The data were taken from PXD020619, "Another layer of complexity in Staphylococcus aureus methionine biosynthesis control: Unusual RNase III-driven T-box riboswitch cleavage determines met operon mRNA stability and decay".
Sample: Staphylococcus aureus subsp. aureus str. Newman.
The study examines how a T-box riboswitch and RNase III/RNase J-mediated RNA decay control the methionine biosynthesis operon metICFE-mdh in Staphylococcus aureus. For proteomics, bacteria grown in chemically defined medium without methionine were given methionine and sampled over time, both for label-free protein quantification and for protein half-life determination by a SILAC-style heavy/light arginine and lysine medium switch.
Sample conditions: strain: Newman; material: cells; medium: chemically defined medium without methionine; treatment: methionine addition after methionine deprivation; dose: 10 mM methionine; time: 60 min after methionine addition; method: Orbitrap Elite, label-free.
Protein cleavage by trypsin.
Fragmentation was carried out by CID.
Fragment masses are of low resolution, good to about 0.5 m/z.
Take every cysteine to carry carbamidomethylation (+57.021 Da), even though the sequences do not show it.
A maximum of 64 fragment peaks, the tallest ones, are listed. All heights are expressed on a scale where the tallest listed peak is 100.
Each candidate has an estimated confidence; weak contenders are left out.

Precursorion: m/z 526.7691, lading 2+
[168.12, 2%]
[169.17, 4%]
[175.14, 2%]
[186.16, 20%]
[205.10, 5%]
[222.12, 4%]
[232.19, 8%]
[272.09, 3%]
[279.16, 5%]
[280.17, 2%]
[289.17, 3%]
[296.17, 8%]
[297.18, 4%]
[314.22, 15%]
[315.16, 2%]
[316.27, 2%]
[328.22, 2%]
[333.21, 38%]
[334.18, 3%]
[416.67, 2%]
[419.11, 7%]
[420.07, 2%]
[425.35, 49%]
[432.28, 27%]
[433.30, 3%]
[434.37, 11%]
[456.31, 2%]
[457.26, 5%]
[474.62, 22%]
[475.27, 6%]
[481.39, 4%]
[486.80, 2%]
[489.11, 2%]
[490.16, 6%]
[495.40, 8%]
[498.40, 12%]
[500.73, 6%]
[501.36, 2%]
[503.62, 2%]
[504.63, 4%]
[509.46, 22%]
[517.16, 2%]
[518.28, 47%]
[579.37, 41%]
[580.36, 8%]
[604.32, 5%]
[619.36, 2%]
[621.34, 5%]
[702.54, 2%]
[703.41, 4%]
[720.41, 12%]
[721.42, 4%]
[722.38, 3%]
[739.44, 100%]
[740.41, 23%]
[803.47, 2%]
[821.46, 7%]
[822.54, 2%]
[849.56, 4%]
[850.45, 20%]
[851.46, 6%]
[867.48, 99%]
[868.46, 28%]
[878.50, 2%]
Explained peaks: 175.14 y1 +R, 232.19 y2 +G, 333.21 y3 +T, 432.28 y4 +V, 579.37 y5 +F, 739.44 y6 +C, 867.48 y7 +Q, 434.37 y7²⁺, 498.40 y8²⁺ +K, 186.16 b2 +GK, 314.22 b3 +Q, 621.34 b5 +CF, 720.41 b6 +V, 821.46 b7 +T, 878.50 b8 +G, 425.35 y7-H2O²⁺, 168.12 b2-H2O, 169.17 b2-NH3, 296.17 b3-H2O, 457.26 b4-NH3, 604.32 b5-NH3, 703.41 b6-NH3, 803.47 b7-H2O, 850.45 y7-NH3 or a8, 433.30 y4 M+1, 580.36 y5 M+1, 740.41 y6 M+1, 822.54 b7 M+1, 868.46 y7 M+1
ID: GKQCFVTGR
Confidence: very strong
PTMs: only the fixed ones
Elemental formula: C44H73N15O13S
Calculated mass: 1051.5233 Da
Precursor mass error: +0.3 ppm
Intensity explained: 74%
Bond coverage: 8 of 8